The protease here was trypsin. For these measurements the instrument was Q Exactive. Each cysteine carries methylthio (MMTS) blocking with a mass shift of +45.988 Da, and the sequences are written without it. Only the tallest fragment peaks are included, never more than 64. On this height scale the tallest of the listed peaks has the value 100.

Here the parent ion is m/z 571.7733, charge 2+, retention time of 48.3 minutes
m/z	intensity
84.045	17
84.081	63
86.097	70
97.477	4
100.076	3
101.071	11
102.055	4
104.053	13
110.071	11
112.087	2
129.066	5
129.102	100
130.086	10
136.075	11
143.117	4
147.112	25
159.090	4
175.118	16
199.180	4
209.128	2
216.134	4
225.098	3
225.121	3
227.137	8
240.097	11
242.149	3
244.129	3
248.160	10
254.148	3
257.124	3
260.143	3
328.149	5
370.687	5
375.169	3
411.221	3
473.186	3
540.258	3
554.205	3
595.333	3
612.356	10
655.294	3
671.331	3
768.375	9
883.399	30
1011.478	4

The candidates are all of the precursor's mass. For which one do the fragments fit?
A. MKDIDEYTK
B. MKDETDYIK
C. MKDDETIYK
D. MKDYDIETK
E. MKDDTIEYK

A.

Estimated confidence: 0.99
Fragment matches: 84.045: Imm-E-H2O, 84.081: Imm-K-NH3, 86.097: Imm-L/I, 102.055: Imm-E, 104.053: Imm-M, 129.102: y1-H2O, 130.086: y1-NH3, 136.075: Imm-Y, 147.112: y1, 248.160: y2, 260.143: b2, 328.149: y5++, 375.169: b3, 411.221: y3, 473.186: internal-DIDE, 540.258: y4, 655.294: y5, 768.375: y6, 883.399: y7